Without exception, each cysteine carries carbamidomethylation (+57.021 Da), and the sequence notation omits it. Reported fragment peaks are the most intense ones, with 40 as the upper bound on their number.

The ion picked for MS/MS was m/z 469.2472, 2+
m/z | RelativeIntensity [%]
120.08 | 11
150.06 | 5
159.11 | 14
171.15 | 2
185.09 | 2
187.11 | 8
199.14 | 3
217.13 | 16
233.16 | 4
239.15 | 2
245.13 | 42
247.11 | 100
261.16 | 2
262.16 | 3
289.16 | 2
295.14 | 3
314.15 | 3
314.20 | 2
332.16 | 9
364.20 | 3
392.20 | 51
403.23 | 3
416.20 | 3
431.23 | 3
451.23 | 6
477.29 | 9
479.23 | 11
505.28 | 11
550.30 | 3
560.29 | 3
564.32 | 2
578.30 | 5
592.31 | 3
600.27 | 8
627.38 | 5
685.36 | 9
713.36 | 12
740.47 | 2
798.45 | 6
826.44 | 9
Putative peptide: VSPFFIPM
Reliability: very high
Precursor error: +2.1 ppm | Explained intensity: 60% | Source protein: 3-oxoacyl-[acyl-carrier-protein] synthase 2 (fabF, A0A857DKU7) | Location: 129-136 | Taxon: Dehalobacter restrictus | Neutral mass: 936.480 Da | Specificity: one end was not made by the enzyme | Stretches of unproven order: V1-S2, P3-F4
Fragment ions: F immonium (120.08), y1 (150.06), a2 (159.11), b2 (187.11), y2 (247.11), internal SPF-H2O (314.15), internal SPF (332.16), internal PFF (392.20), a4 (403.23), b4 (431.23), internal SPFF (479.23), internal PFFI (505.28), a5 (550.30), b5-H2O (560.29), b5 (578.30)

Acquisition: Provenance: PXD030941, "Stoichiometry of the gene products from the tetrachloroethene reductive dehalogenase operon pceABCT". The sample was taken from Dehalobacter restrictus. Proteolytic enzyme: trypsin. MS2 spectra: HCD, acquired on Orbitrap Exploris 480.